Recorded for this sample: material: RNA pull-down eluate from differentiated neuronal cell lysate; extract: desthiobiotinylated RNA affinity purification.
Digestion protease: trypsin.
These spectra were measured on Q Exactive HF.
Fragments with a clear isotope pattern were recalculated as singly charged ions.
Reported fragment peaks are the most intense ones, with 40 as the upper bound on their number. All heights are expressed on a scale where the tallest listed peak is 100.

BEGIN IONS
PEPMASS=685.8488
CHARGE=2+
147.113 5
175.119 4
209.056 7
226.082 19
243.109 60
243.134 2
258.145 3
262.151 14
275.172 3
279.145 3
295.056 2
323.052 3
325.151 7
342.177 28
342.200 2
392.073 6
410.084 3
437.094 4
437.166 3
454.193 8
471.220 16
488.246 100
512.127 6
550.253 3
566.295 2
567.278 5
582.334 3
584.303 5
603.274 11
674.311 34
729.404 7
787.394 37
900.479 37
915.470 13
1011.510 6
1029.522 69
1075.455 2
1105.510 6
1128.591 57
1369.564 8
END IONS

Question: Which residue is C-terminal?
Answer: R (arginine).

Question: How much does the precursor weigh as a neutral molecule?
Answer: A neutral mass of 1369.683 Da follows from (m/z − 1.00728) × 2.

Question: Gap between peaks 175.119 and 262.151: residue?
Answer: The distance between the peaks is 87.032, which fits the residue mass of serine (S), 87.032.

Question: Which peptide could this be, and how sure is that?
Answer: NQVELIADPESR
Confidence: secure, 99%
Alternative assignments: none in contention

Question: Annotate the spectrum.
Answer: y1 175.119 | b2-NH3 226.082 | b2 243.109 | int. EL 243.134 | y2 262.151 | b3-NH3 325.151 | b3 342.177 | int. VEL 342.200 | b4-NH3 454.193 | b4 471.220 | y4 488.246 | b5-H2O 566.295 | b5-NH3 567.278 | b5 584.303 | y5 603.274 | y6 674.311 | y7 787.394 | y8 900.479 | y9-H2O 1011.510 | y9 1029.522 | y10 1128.591